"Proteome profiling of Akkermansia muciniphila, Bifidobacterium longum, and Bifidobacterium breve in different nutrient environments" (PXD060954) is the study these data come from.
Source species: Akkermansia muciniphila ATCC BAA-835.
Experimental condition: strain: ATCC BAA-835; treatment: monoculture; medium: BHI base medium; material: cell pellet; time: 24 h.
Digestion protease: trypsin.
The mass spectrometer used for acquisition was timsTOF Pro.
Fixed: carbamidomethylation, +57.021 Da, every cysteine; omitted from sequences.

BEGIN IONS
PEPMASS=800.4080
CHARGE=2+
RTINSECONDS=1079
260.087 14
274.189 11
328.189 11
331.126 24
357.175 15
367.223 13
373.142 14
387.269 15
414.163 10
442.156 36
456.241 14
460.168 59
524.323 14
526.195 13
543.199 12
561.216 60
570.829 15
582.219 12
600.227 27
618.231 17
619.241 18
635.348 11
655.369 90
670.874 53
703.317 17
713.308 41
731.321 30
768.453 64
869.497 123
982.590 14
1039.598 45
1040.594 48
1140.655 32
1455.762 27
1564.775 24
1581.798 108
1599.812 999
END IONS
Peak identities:
1599.812	p
869.497	y7
655.369	y5
768.453	y6
561.216	b6
460.168	b5
670.874	y12^2
1040.594	y9 M+1
1039.598	y9
713.308	b8-H2O
442.156	b5-H2O
1140.655	y10
731.321	b8
1455.762	y13
600.227	b7-H2O
331.126	b4
618.231	b7
387.269	y3
570.829	y10^2
982.590	y8
524.323	y4
260.087	b3
543.199	b6-H2O
274.189	y2
635.348	y11^2
Suggested sequence: SGDAETGITIMHIVR [confident, 99%]
PTMs: none
Chemical formula: C67H114N20O23S
Monoisotopic mass: 1598.8086 Da
Cleavages seen: 12 of 14
Source protein: Methionyl-tRNA formyltransferase (fmt, B2UQR9)
Order not shown by the fragments: S1-G2, V14-R15